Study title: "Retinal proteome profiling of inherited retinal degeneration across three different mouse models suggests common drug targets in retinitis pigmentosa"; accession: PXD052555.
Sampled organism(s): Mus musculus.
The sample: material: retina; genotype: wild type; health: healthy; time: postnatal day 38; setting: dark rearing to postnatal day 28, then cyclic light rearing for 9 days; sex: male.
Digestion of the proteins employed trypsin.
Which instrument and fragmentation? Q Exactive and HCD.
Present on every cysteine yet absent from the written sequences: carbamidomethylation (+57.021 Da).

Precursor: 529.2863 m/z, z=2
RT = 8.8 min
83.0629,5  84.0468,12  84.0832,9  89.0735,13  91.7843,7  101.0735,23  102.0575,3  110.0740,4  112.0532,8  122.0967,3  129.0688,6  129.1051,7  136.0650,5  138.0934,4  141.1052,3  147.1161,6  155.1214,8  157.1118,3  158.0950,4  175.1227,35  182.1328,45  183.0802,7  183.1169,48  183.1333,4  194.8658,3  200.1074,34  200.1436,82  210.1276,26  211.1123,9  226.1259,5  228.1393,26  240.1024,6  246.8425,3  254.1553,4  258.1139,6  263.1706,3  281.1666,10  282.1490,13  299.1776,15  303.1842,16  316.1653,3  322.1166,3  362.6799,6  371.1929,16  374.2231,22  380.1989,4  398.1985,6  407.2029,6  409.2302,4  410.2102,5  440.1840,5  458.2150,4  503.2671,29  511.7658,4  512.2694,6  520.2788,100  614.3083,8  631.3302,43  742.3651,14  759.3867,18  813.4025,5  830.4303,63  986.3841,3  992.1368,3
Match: ARAQQLELE
P(correct): 0.45
Could also be: none
Measured neutral mass: 1056.558 Da
Labelled peaks:
281.1666	b3-H2O
299.1776	b3
371.1929	internal QLE
409.2302	b4-H2O
410.2102	b4-NH3
503.2671	y4
520.2788	precursor-H2O++
614.3083	y5-NH3
631.3302	y5
742.3651	y6-NH3
759.3867	y6
813.4025	y7-NH3
830.4303	y7